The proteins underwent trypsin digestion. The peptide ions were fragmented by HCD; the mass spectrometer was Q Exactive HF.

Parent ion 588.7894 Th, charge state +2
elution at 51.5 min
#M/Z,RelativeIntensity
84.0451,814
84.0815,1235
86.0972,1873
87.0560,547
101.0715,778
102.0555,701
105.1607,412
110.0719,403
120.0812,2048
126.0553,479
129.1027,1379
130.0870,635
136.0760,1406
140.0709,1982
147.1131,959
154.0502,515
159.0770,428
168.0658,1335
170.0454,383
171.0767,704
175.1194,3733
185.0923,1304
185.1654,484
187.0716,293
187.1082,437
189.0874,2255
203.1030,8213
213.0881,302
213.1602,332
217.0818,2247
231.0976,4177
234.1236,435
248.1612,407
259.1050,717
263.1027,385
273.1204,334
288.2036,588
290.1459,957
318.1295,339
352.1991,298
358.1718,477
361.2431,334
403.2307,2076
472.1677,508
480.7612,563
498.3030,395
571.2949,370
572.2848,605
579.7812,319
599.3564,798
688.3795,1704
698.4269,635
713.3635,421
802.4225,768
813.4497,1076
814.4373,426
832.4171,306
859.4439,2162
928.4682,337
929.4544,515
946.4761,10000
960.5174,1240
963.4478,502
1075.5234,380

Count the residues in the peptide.
Residues: 10.

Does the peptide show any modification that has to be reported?
No modifications to list.

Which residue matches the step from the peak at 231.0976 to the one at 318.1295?
The observed gap, 87.0319, agrees with the residue mass of serine (S), 87.0320.

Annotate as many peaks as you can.
y1 175.1194, y2 290.1459, y3 403.2307, y5 688.3795, y6 802.4225, y7 859.4439, y8 946.4761, y9 1075.5234, b2 231.0976, b3 318.1295, y2-NH3 273.1204, y4-H2O 571.2949, y4-NH3 572.2848, y8-H2O 928.4682, y8-NH3 929.4544, b2-H2O 213.0881, b5-NH3 472.1677, a2 203.1030, p-H2O(2+) 579.7812, internal SGN 259.1050, internal SGNV 358.1718, immonium E-H2O 84.0451, immonium L/I 86.0972, immonium N 87.0560, immonium E 102.0555

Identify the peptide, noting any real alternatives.
TESGNVWLDR 90%
Further peaks fit a co-eluting peptide: SEFDVTHLTK (2+), giving y1 147.1131, b2 217.0818, y2 248.1612, y3 361.2431, y4 498.3030, y5 599.3564, y7 813.4497, y8 960.5174